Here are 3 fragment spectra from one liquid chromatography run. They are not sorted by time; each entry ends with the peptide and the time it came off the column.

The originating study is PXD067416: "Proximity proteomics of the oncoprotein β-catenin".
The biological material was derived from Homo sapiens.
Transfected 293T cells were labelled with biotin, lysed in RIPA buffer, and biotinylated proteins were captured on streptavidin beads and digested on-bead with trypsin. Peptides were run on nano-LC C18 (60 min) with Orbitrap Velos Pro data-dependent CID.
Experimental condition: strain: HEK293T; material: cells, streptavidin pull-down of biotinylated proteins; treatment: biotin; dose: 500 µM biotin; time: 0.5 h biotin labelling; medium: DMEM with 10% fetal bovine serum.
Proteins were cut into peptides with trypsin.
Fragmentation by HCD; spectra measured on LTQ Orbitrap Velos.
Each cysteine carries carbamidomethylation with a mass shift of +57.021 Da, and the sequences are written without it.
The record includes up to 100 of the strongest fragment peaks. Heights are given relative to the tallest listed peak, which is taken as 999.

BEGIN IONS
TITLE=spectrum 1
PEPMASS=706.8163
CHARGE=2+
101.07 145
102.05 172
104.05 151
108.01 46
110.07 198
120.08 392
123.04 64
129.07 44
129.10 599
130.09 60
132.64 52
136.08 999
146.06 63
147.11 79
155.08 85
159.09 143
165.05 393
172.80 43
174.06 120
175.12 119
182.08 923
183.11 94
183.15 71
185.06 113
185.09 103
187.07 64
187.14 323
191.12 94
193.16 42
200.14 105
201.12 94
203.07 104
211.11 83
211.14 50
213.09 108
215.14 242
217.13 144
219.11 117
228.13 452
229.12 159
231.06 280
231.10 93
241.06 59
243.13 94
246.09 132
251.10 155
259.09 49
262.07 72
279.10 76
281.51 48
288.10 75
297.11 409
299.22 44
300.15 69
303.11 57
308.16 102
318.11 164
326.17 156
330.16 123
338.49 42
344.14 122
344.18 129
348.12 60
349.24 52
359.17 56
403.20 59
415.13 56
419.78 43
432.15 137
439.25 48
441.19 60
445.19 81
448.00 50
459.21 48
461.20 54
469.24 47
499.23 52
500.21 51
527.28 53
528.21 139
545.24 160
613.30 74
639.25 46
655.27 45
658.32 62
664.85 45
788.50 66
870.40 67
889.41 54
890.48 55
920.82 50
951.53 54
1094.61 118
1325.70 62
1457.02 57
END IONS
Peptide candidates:
#1 LNMGEIETLDDY, probability 0.99
Peak assignments: imm(E) 102.05, imm(M) 104.05, imm(Y) 136.08, y1 182.08, a2 200.14, b2-NH3 211.11, b2 228.13, y2-H2O 279.10, y2 297.11, internal-GEI 300.15, internal-NMG 303.11, internal-MGE 318.11, internal-IET-H2O 326.17, internal-TLD 330.16, internal-LDD 344.14, internal-IET 344.18, b3 359.17, internal-NMGE 432.15, internal-TLDD 445.19, internal-ETLD 459.21, b5-NH3 528.21, b5 545.24, b6 658.32, b8-H2O 870.40
Eluted at 86.5 min

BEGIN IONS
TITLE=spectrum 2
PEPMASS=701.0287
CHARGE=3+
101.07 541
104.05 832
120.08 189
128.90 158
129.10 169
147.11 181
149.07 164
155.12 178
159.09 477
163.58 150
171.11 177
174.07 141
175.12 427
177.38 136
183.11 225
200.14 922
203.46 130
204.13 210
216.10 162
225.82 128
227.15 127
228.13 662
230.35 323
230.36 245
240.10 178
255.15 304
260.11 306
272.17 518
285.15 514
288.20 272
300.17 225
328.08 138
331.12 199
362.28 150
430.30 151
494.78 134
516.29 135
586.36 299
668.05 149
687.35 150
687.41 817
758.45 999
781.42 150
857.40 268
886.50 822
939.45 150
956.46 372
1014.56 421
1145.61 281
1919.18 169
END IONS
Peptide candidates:
#1 NLGIESQDVMQQATNAILR, probability 0.99
Peak assignments: imm(Q) 101.07, imm(M) 104.05, internal-LG 171.11, y1 175.12, a2 200.14, internal-SQ 216.10, b2 228.13, internal-MQ 260.11, b3 285.15, y2 288.20, internal-SQD 331.12, y5 586.36, y6 687.41, y7 758.45, b8 857.40, y8 886.50, b9 956.46, y9 1014.56, y10 1145.61
Eluted at 85.4 min

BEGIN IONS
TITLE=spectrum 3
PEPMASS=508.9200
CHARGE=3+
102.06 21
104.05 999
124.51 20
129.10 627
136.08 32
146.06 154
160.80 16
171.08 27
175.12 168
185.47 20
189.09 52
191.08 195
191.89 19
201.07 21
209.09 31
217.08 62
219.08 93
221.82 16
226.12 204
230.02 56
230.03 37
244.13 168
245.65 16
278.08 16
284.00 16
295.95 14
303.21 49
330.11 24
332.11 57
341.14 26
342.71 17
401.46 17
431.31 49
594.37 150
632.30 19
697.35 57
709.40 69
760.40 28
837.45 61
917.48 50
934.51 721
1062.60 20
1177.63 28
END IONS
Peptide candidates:
#1 MSEDKPQDYKKR, probability 0.99
Peak assignments: imm(E) 102.06, imm(M) 104.05, imm(Y) 136.08, y1 175.12, internal-SE-CO 189.09, a2 191.08, b2-H2O 201.07, internal-SE 217.08, b2 219.08, internal-PQ 226.12, internal-DK 244.13, y2 303.21, b3-H2O 330.11, internal-SED 332.11, internal-PQD 341.14, y3 431.31, y4 594.37, internal-PQDYK 632.30, y11^2 697.35, y5 709.40, internal-PQDYKK 760.40, y6 837.45, y7-NH3 917.48, y7 934.51, y8 1062.60, y9 1177.63
Eluted at 8.5 min